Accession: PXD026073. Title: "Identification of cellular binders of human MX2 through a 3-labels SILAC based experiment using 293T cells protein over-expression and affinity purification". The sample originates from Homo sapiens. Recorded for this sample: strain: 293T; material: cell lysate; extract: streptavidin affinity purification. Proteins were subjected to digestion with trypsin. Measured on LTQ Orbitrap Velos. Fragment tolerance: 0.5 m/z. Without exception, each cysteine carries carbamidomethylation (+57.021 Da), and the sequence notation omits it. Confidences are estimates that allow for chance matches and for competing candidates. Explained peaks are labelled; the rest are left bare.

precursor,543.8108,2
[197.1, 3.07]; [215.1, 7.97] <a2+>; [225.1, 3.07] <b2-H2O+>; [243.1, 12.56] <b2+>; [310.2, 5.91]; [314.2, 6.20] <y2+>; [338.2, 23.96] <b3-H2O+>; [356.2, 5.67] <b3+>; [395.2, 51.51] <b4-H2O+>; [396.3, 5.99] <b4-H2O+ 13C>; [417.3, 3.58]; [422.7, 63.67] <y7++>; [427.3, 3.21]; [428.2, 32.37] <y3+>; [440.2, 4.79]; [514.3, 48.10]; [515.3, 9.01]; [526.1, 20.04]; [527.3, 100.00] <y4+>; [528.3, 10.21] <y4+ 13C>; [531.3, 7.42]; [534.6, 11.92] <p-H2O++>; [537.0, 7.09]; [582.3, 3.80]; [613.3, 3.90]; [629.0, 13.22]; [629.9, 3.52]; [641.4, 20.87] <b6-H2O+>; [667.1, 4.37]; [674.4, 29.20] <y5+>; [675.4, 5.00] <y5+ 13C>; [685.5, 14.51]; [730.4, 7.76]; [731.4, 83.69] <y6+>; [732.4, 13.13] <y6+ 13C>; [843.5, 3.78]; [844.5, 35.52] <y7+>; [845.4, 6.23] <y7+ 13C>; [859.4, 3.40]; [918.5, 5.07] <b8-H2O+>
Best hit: ELLGFVNYK[Label:2H(4)]
Confidence: 99%
Molecular formula: C52H75[2H]4N11O14; Monoisotopic mass: 1085.6059 Da; Mass error: +1.1 ppm; Observed mass: 1085.607 Da